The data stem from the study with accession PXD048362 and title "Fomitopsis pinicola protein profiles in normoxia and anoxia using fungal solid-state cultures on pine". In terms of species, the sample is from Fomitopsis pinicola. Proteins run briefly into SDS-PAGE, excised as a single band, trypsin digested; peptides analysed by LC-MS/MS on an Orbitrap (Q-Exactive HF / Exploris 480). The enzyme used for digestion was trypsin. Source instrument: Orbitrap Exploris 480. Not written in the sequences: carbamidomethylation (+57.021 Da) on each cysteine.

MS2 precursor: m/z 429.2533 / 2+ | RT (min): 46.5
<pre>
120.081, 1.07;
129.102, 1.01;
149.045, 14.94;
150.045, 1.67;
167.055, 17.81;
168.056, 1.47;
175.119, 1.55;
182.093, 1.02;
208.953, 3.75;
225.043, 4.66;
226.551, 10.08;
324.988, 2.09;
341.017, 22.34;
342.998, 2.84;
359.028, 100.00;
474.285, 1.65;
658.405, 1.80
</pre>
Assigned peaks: {"175.119": "y1", "474.285": "y3", "658.405": "y5", "182.093": "b2-H2O"}
Match: QAAIWLR, 90%
Modified residues: none
Molecular formula: C40H64N12O9
Calculated monoisotopic mass: 856.4919 Da
Share of listed intensity explained: 3%
Bonds covered: 3 of 6
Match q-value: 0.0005
Order not fixed by the main ion series: Q1-A2, A3-I4, W5-L6